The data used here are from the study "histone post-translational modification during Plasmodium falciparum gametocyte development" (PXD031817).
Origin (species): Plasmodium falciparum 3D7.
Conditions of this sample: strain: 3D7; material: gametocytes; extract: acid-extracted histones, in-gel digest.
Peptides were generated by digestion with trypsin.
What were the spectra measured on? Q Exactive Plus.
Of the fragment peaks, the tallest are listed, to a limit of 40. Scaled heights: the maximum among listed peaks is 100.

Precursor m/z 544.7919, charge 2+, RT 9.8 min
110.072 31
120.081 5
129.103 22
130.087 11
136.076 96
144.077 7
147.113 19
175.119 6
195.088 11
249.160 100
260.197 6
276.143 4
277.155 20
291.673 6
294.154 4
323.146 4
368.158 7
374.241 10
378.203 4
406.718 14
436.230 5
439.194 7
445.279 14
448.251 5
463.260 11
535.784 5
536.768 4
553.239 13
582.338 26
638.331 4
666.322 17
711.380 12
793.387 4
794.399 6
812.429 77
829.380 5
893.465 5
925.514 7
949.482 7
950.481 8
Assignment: YITEHANIK (confident, 99%)
Modified residues: none | Formula: C49H77N13O15 | Monoisotopic mass: 1087.5662 Da | Matched intensity: 83% | Backbone bonds with an ion: 8 of 8 | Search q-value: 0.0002 | Neutral mass: 1087.569 Da | Stretches of unproven order: none
Matched peaks: 110.072 = imm. H, 129.103 = y1-H2O, 130.087 = y1-NH3, 136.076 = imm. Y, 147.113 = y1, 249.160 = a2, 260.197 = y2, 277.155 = b2, 291.673 = y5++, 323.146 = HAN internal, 368.158 = TEH internal, 374.241 = y3, 378.203 = b3, 406.718 = y7++, 436.230 = HANI internal, 439.194 = TEHA internal, 445.279 = y4, 463.260 = y8++, 535.784 = precursor-H2O++, 582.338 = y5, 711.380 = y6, 812.429 = y7, 829.380 = b7, 925.514 = y8